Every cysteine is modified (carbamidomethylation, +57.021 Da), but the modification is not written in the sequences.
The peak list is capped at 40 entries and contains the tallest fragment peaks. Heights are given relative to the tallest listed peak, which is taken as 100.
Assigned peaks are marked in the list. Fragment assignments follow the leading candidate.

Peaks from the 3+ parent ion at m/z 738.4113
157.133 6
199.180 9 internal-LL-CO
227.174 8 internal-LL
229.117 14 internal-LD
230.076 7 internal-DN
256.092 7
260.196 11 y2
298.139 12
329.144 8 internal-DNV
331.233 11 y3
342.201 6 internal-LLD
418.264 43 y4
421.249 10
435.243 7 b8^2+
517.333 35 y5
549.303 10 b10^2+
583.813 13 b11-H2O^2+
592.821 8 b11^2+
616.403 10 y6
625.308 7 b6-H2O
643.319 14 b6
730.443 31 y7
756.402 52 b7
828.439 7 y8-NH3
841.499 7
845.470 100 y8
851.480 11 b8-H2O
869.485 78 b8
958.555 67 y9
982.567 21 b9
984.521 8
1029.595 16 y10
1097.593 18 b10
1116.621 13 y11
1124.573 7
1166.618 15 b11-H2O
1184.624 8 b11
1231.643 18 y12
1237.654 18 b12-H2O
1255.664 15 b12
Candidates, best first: {"IFSHGTLLLDSAIDNVVSALK": 0.99}
Modified residues: none; Chemical formula: C100H165N25O31; Monoisotopic mass: 2212.2103 Da; Precursor error: +0.8 ppm; Explained intensity: 93%; Bonds covered: 14 of 20; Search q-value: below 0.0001; Protein match: lipoate--protein ligase (BATR1942_02735, A0ABM5LUJ0); Residues: 144-164; Residues the ladder does not order: I1-T6, L20-K21

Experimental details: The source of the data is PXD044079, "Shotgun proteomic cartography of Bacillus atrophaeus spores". The biological source of the sample is Bacillus atrophaeus ATCC 9372. The sample: strain: ATCC 9372; material: spores; extract: SDS-PAGE single band, trypsin digest. Cleavage enzyme: trypsin. Mass spectrometer: Q Exactive HF.